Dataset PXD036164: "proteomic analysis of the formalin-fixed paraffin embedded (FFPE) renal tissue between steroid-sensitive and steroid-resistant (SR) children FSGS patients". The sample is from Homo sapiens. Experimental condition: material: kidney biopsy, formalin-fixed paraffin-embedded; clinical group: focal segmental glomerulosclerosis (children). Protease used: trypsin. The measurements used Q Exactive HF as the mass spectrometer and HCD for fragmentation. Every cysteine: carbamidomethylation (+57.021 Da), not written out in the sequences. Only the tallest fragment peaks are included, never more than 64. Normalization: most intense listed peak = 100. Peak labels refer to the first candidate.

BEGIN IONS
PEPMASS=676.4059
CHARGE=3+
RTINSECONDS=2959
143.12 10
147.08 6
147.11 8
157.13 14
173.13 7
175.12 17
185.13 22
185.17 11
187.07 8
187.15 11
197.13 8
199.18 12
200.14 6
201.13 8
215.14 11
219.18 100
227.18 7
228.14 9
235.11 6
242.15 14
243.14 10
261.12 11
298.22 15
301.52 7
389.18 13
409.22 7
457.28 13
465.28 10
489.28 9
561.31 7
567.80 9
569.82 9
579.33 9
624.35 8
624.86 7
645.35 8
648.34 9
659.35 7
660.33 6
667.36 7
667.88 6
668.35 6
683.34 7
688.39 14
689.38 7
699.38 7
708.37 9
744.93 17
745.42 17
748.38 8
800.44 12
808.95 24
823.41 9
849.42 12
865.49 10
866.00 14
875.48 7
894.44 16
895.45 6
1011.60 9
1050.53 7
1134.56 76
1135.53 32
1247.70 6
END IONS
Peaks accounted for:
175.12	y_1 +R
489.28	y_4 +NVT
567.80	y_10++
1247.70	y_11 +I
624.35	y_11++
688.39	y_12++ +Q
744.93	y_13++ +L
808.95	y_14++ +Q
865.49	y_15++ +I
185.13	b_2 +LA
298.22	b_3 +L
800.44	y_14-NH3++
157.13	a_2
866.00	y_15++ isotope
First choice: LALIQLQISSIK(me2)SDNVTR
Confidence: 80%
Precursor neutral mass: 2026.196 Da